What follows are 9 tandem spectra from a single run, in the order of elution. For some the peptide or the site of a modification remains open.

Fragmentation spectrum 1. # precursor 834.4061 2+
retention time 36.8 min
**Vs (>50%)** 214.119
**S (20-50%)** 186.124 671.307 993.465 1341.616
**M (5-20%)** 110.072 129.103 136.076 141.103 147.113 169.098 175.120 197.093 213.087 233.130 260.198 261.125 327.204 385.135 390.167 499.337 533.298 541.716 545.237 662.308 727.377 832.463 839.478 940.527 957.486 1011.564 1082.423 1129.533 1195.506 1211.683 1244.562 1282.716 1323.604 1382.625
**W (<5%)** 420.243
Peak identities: y1 (147.11) | y2 (260.20) | y5 (533.30) | y7 (727.38) | y9 (957.49) | y11 (1129.53) | y12 (1244.56) | y13 (1341.62) | y13^2 (671.31) | b2 (214.12) | b3 (327.20) | y1-H2O (129.10) | y13-H2O (1323.60) | y13-H2O^2 (662.31) | b2-NH3 (197.09) | a2 (186.12) | int. PN(+0.98) (213.09) | int. PN(+0.98)GD (385.14) | imm. H (110.07)
Putative IDs:
1. VNLPN(+0.98)GDMVGHTGDIK | 0.99
Precursor mass error: -0.5 ppm
Intensity explained: 64%
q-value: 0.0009

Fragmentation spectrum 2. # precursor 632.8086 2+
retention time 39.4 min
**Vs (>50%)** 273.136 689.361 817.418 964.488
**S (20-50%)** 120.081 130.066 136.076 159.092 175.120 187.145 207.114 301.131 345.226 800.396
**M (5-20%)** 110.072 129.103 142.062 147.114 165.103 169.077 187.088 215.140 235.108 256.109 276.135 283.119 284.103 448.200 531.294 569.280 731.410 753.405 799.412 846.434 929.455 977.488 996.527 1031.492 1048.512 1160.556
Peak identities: y1 (175.12) | y3 (345.23) | y5 (531.29) | y7 (689.36) | y8 (817.42) | y9 (964.49) | b2 (301.13) | b3 (448.20) | y8-H2O (799.41) | y8-NH3 (800.40) | b2-H2O (283.12) | b2-NH3 (284.10) | a2 (273.14) | int. FQ (276.14) | imm. F (120.08) | imm. W (159.09)
Putative IDs:
1. NWFQGTADAVR | 0.99
Precursor mass error: +2.4 ppm
Intensity explained: 64%
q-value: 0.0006
Protein match: Glucose-1-phosphate adenylyltransferase (LOC123111653, A0A3B6LKX0)
Taxon: Triticum aestivum

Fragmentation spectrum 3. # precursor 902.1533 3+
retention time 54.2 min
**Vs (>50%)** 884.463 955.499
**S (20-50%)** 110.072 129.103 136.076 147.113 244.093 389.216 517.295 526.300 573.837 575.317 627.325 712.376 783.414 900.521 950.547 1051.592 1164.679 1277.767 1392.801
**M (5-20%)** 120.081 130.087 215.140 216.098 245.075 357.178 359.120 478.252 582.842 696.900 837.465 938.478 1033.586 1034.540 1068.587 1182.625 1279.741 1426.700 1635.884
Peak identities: y1 (147.11) | y3 (389.22) | y5 (575.32) | y6 (712.38) | y7 (783.41) | y8 (884.46) | y9 (955.50) | y9^2 (478.25) | y10 (1068.59) | y11 (1182.63) | y13 (1426.70) | b2 (244.09) | b3 (357.18) | b5 (627.33) | b7 (837.47) | b8 (950.55) | b9 (1051.59) | b9^2 (526.30) | b10 (1164.68) | b10^2 (582.84) | b11 (1277.77) | b12 (1392.80) | b12^2 (696.90) | b14 (1635.88) | y1-H2O (129.10) | y1-NH3 (130.09) | y9-NH3 (938.48) | b9-H2O (1033.59) | b9-H2O^2 (517.30) | b10-H2O^2 (573.84) | a2 (216.10) | int. LT (215.14) | int. DEN (359.12) | imm. H (110.07)
Putative IDs:
1. NELNRPLLTLLDENIATAHSVNQK via the M+1 peak | 0.99
Intensity explained: 90%
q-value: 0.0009

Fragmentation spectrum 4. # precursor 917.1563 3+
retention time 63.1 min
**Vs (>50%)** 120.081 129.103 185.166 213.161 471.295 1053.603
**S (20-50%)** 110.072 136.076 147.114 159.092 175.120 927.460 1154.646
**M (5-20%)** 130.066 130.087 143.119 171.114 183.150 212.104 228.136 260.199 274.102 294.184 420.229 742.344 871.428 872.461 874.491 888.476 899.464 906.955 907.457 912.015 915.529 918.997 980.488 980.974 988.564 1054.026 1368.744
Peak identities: y1 (147.11) | y3 (420.23) | y7 (874.49) | y8 (988.56) | y16^2 (912.02) | b11 (927.46) | y1-H2O (129.10) | y1-NH3 (130.09) | b19-H2O^2 (872.46) | a11 (899.46) | imm. W (159.09)
Putative IDs:
1. GKPASSDGGAVPPNATLQINLELVSWK | 0.60

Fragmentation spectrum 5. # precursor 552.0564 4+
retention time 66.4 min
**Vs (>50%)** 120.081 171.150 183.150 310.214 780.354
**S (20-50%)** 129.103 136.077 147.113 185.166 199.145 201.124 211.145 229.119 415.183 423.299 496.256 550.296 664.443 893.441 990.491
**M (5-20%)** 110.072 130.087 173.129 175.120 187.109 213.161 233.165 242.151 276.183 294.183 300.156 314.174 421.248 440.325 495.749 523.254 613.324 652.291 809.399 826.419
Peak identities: y1 (147.11) | b2 (213.16) | y1-H2O (129.10) | y1-NH3 (130.09) | b4-H2O (496.26) | a2 (185.17) | imm. F (120.08)
Putative IDs:
1. IVDWLASDFKKNEGIDLLK via the M+1 peak | 0.60

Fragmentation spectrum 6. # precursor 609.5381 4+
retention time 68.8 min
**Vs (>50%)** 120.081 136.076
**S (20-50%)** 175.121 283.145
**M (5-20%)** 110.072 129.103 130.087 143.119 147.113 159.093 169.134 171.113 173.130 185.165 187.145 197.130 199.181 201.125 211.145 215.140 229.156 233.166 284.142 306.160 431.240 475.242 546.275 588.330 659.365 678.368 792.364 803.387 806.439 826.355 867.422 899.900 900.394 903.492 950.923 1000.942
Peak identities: y1 (175.12) | y3 (475.24) | y4 (588.33) | y5 (659.37) | y6 (806.44) | y7 (903.49) | y13^2 (803.39) | y14^2 (867.42) | b7-NH3 (900.39) | a2 (283.15) | imm. H (110.07) | imm. F (120.08) | imm. Y (136.08)
Putative IDs:
1. FYYDLQSELYTSPFAIYHR with a sodium ion in place of a proton (+21.982 Da) (unlocalised) | 0.90

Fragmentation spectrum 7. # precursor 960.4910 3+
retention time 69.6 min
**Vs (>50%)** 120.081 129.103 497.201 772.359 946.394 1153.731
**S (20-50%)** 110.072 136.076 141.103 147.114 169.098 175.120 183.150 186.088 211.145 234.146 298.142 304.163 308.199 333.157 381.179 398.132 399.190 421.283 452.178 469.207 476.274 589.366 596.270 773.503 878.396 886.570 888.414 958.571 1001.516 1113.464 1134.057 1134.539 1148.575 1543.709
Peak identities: y1 (147.11) | y2 (234.15) | y4 (476.27) | y5 (589.37) | y8 (886.57) | y11 (1153.73) | b2 (186.09) | y1-H2O (129.10) | b4-NH3 (398.13) | b5-NH3 (497.20) | b6-NH3 (596.27) | imm. H (110.07)
Putative IDs:
1. QGDNVVLMSNHQSEADPAVIALLLESK via the M+1 peak | 0.50
2. QGDN(+0.98)VVLMSNHQSEADPAVIALLLESK | 0.25
3. Q(+0.98)GDNVVLMSNHQSEADPAVIALLLESK | 0.10
A deamidated peptide is hard to tell from a heavier isotope of the unmodified one.

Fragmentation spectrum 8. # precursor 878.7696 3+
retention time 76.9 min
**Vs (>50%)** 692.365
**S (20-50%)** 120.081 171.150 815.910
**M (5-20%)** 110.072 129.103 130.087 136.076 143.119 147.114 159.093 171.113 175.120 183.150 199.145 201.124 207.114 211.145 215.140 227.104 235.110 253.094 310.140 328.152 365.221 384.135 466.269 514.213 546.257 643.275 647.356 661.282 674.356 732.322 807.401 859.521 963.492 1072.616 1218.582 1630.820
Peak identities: y1 (175.12) | y6 (807.40) | y8 (963.49) | y14 (1630.82) | y14^2 (815.91) | b2 (199.15) | a2 (171.15) | imm. F (120.08)
Putative IDs:
1. VVFSFEFFPPKTEDGVENLFER via the M+1 peak | 0.60

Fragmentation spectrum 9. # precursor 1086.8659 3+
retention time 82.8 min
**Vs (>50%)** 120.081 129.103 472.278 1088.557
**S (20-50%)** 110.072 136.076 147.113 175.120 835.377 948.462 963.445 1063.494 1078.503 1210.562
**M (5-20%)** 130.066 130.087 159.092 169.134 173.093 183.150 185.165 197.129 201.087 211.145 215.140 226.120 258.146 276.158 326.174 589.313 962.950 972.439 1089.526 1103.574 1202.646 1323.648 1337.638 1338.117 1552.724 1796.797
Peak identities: y1 (147.11) | y2 (276.16) | y4 (472.28) | y10 (1103.57) | y11 (1202.65) | b2 (201.09) | b19^2 (972.44) | b21^2 (1078.50) | b26^2 (1337.64) | y1-H2O (129.10) | y1-NH3 (130.09) | y2-H2O (258.15) | y2-NH3^2 (130.07) | b13-H2O (1210.56) | b19-H2O^2 (963.45) | a2 (173.09) | int. PV-CO (169.13) | int. PL-CO (183.15) | int. PV (197.13) | int. PL (211.15) | int. PVE (326.17) | imm. H (110.07) | imm. W (159.09)
Putative IDs:
1. AESEAGDTGPLVTEADIQHIVSSWTGIPVEK, carrying a sodium ion in place of a proton (+21.982 Da) at an undetermined site | 0.40

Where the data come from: Protease: trypsin. Peptide fragmentation: HCD.